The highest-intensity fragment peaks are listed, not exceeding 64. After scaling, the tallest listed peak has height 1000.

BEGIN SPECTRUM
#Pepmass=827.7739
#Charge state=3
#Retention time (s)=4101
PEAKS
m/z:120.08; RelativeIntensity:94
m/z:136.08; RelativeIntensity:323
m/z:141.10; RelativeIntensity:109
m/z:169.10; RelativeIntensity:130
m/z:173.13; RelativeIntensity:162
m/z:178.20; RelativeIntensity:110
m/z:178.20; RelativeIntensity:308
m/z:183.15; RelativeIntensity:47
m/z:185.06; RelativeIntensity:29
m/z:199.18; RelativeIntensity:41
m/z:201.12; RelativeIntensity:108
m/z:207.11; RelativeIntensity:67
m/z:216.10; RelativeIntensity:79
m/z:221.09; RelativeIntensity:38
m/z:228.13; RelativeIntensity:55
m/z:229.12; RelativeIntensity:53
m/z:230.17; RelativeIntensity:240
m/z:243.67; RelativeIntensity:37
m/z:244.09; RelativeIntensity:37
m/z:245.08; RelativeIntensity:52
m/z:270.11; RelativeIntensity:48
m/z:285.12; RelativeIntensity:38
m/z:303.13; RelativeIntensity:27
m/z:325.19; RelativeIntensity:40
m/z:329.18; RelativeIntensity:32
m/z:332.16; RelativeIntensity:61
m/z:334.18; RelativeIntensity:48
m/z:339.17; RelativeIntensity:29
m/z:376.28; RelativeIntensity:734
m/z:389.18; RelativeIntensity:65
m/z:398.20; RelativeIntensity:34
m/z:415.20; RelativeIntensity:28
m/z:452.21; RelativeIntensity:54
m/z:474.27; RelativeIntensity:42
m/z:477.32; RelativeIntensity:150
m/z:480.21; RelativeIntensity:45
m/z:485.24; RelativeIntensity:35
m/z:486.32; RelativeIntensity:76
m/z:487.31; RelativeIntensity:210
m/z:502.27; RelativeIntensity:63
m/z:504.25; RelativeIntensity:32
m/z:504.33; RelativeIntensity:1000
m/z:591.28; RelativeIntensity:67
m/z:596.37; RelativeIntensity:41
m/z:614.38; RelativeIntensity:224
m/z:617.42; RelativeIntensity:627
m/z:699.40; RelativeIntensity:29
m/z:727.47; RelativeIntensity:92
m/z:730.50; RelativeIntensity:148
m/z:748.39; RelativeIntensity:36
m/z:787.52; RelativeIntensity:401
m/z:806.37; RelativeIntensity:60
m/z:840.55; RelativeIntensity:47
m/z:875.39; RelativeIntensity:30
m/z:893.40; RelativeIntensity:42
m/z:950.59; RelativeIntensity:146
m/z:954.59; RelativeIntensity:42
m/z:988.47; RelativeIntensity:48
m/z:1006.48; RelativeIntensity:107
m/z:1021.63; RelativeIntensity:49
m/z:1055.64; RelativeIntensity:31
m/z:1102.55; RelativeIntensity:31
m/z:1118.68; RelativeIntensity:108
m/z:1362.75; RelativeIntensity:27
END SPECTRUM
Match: SLSQSFENLLDEPAYGLIQK(+229.16) (confidence 99%)
Chemical formula: C109[13C]4H178N25[15N]O36 | Calculated mass: 2480.3002 Da | Matched intensity: 76% | Cleavages seen: 12 of 19 | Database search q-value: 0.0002 | Taxon: Mus musculus | Measured neutral mass: 2480.300 Da | Stretches of unproven order: S1-L2, S3-N8, D11-E12
Assignments:
120.08,imm. F
136.08,imm. Y
141.10,int(PA-CO)
169.10,int(PA)
173.13,a2
201.12,b2
216.10,int(SQ)
221.09,int(YG)
228.13,int(NL)
229.12,int(LD)
230.17,cleaved tag
244.09,int(EN)
245.08,int(DE)
285.12,int(SQS-H2O)
303.13,int(SQS)
329.18,int(LSQ)
332.16,int(PAY)
334.18,int(YGL)
376.28,y1
389.18,int(PAYG)
398.20,b4-H2O
485.24,b5-H2O
486.32,y2-H2O
487.31,y2-NH3
502.27,int(PAYGL)
504.25,int(FENL)
504.33,y2
617.42,y3
730.50,y4
787.52,y5
875.39,b8-H2O
893.40,b8
950.59,y6
988.47,b9-H2O
1006.48,b9
1021.63,y7
1118.68,y8
1362.75,y10

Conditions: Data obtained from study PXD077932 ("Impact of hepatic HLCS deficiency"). Sample from Mus musculus. Conditions of this sample: run type: fraction series; material: liver; genotype: Hlcs floxed; time: 24 h fasted; tmt mix: eGFP-injected control and iCre-injected Hlcs liver knockout; fraction: 2. Proteolysis: trypsin. MS/MS on Orbitrap Fusion Lumos, fragmentation by HCD.